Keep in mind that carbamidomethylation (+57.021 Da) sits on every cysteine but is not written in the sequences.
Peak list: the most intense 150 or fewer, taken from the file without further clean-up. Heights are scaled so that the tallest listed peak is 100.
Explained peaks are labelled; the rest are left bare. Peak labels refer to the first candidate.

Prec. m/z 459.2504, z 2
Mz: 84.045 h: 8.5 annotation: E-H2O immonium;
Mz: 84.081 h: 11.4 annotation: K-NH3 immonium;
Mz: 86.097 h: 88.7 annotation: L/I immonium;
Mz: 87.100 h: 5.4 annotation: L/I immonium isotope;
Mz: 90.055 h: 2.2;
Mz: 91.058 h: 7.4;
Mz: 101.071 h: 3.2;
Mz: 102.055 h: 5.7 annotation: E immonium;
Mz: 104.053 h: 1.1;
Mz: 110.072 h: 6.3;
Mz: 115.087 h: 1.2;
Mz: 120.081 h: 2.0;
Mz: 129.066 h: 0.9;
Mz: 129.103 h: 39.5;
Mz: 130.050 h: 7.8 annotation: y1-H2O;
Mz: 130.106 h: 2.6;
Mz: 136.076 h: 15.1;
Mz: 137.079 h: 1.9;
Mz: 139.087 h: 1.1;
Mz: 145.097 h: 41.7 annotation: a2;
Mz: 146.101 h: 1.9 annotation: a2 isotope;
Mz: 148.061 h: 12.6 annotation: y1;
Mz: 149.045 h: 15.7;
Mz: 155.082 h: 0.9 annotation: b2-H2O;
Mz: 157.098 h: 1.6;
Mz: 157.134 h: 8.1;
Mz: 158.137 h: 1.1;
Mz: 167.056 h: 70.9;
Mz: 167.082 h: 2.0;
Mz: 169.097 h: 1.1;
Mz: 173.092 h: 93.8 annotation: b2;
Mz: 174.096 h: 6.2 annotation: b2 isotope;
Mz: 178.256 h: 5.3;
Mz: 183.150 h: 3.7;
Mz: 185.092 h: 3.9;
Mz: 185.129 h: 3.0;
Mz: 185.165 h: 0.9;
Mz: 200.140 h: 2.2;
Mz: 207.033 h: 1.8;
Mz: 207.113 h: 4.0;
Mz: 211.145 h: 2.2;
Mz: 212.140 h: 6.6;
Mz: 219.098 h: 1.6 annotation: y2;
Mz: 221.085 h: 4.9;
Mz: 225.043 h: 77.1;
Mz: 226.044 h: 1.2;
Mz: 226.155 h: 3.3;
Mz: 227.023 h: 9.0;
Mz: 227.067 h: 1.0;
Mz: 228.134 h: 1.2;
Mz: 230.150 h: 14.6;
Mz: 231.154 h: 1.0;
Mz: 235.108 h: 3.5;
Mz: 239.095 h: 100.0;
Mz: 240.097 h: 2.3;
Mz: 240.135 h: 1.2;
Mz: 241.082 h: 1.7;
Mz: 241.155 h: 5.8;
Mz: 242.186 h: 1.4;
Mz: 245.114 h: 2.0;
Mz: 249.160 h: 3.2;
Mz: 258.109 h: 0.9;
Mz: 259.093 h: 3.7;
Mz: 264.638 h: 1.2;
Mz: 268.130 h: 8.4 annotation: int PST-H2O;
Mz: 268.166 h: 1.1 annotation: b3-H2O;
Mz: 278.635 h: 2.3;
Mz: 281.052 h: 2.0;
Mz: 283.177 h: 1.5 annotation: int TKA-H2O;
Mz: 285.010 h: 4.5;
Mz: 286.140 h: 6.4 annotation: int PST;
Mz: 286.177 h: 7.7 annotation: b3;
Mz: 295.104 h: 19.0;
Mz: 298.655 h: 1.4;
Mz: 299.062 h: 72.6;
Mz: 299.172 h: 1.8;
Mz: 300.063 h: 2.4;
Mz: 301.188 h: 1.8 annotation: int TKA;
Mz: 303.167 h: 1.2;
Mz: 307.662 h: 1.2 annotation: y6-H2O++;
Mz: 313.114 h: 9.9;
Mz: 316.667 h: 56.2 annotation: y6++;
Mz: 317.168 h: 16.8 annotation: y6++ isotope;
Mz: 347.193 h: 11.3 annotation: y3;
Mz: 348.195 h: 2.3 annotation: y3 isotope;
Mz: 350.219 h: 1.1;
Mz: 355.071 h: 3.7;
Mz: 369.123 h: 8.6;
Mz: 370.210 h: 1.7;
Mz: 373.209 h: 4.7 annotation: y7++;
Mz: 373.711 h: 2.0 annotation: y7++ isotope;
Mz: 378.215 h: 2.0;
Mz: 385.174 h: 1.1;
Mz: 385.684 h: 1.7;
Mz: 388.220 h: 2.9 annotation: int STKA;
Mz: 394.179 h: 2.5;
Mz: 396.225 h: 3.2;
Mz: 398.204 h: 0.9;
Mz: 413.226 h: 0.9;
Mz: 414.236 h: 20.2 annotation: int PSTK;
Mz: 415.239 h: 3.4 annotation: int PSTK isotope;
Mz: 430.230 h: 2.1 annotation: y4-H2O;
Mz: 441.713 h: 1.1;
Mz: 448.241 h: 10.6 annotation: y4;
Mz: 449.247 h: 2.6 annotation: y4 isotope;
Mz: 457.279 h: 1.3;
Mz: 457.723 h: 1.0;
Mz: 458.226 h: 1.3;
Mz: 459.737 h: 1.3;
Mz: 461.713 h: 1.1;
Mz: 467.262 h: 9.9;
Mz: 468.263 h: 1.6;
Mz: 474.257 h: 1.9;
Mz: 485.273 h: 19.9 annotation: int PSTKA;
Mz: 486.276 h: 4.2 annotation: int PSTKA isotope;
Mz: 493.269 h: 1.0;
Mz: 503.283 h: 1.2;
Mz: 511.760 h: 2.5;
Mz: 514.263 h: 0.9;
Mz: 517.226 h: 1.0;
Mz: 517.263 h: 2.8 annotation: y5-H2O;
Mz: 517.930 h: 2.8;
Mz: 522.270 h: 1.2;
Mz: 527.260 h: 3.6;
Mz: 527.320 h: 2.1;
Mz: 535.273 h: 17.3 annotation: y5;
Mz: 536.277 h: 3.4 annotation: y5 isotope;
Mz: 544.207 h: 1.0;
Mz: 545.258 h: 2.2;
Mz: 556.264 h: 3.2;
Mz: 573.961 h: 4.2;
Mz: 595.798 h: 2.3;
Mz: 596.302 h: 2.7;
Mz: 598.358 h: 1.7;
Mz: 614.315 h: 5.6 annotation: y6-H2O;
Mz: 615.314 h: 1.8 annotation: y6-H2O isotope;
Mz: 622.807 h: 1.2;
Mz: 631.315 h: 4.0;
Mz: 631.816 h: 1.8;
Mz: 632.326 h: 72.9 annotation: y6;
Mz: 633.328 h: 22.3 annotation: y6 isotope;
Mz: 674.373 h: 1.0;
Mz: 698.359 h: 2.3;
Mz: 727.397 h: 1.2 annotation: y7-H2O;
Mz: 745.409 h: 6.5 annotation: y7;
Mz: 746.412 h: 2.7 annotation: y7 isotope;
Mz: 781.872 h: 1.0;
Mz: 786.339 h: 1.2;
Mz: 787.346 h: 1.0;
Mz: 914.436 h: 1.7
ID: TALPSTKAE
Estimated probability: 99%
Competing matches: n/a
PTMs: none
Calculated mass: 916.4866 Da
Matched intensity: 48%
Protein match: Pre-mRNA 3'-end-processing factor FIP1 (FIP1L1, Q6UN15)
Observed mass: 916.486 Da
Stretches of unproven order: T1-A2

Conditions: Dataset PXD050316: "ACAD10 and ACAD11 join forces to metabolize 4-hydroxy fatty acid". The analysed material came from Homo sapiens. Sample conditions: material: cell lysate affinity pull-down; extract: anti-HA pull-down. The digesting enzyme was Glu-C. Fragmentation was carried out by HCD, with Orbitrap Fusion Lumos as the instrument.